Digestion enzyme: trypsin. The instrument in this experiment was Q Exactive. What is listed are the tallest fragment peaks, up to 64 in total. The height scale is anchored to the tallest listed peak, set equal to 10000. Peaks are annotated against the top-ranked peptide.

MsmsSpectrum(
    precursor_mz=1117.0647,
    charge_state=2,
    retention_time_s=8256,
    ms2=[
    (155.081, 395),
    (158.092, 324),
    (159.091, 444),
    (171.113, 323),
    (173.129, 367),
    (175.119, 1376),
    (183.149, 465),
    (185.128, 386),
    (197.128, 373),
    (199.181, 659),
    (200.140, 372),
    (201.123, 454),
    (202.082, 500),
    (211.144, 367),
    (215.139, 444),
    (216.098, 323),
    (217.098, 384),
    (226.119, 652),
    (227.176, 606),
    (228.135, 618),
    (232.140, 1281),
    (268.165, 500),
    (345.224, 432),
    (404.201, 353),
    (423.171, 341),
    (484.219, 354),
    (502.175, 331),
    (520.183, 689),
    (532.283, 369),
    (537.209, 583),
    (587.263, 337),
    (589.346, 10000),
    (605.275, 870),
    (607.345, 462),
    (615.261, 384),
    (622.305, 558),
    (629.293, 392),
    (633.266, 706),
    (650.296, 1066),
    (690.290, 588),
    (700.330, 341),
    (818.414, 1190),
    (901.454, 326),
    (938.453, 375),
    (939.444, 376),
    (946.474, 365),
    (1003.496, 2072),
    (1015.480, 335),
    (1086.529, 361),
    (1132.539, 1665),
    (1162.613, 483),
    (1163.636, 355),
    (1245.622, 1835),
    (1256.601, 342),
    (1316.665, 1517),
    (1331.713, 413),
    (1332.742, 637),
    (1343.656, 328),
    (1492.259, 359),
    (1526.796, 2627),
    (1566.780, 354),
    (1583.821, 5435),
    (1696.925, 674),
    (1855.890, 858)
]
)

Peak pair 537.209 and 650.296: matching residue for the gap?
The interval measures 113.087 and matches leucine or isoleucine (L/I), residue mass 113.084.

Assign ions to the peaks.
* 175.119 = y1+ +R
* 232.140 = y2+ +G
* 345.224 = y3+ +L
* 589.346 = y5+ +PF
* 818.414 = y8+ +GGD
* 946.474 = y9+ +Q
* 1003.496 = y10+ +G
* 1132.539 = y11+ +E
* 1245.622 = y12+ +L
* 1316.665 = y13+ +A
* 1526.796 = y15+ +PL
* 1583.821 = y16+ +G
* 423.171 = b4+
* 537.209 = b5+ +N
* 650.296 = b6+ +I
* 158.092 = y1-NH3+
* 1566.780 = y16-NH3+
* 520.183 = b5-NH3+
* 633.266 = b6-NH3+
* 690.290 = b7-NH3+
* 622.305 = a6+
* 155.081 = GP internal
* 171.113 = IG internal
* 183.149 = PL-CO internal
* 185.128 = LA internal
* 200.140 = NI-CO internal
* 202.082 = SN internal
* 211.144 = PL internal
* 228.135 = NI internal
* 268.165 = IGP internal

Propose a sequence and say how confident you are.
FGMSNIGPLALEGQGGDPFLGR [0.99]

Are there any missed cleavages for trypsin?
The peptide contains none.

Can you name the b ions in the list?
b4, b5 and b6.

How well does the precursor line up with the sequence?
m/z calculated: 1117.0571. Resulting error: +6.8 ppm.